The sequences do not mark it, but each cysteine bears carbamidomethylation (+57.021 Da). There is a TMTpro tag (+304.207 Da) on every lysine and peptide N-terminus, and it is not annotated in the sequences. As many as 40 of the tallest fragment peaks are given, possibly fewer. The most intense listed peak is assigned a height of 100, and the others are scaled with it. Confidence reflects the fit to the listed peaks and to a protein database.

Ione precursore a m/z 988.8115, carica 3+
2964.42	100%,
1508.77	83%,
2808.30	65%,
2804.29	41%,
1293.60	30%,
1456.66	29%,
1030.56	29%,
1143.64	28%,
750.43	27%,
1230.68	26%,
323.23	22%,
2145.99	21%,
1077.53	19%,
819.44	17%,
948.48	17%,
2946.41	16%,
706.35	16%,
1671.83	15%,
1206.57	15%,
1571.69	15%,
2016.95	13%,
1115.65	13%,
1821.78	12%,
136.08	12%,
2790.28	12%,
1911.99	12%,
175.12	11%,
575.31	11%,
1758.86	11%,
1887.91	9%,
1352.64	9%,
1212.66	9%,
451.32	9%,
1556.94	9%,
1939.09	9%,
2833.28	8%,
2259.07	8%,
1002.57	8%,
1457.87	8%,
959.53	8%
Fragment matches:
y1	175.12
y5	575.31
y6	706.35
y7	819.44
y8	948.48
y9	1077.53
y10	1206.57
y11	1293.60
y12	1456.66
y13	1571.69
y15	1821.78
b6	959.53
b7	1030.56
b8	1143.64
b9	1230.68
b11	1508.77
b12	1671.83
b13	1758.86
b14	1887.91
b15	2016.95
b16	2145.99
b17	2259.07
b9-H2O	1212.66
a7	1002.57
a8	1115.65
prec	2964.42
immonium Y	136.08
Peptide candidates: {"RPEGQSAISYDYSEEELMASIER": 0.99}
Chemical formula: C120[13C]7H199N31[15N]2O46S
Calculated monoisotopic mass: 2963.4143 Da
Precursor mass error: -0.6 ppm
Cleavages seen: 14 of 22
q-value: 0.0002
Precursor neutral mass: 2963.413 Da
Residues whose order the peaks leave open: R1-S6, A19-E22

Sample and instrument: Origin (species): Rattus norvegicus. Sample conditions: material: hippocampus; time: young adult (8 weeks old at start); tmt mix: ethanol gavage and water gavage rats; fraction: 9. Cleavage enzyme: trypsin. Data were collected on Q Exactive HF.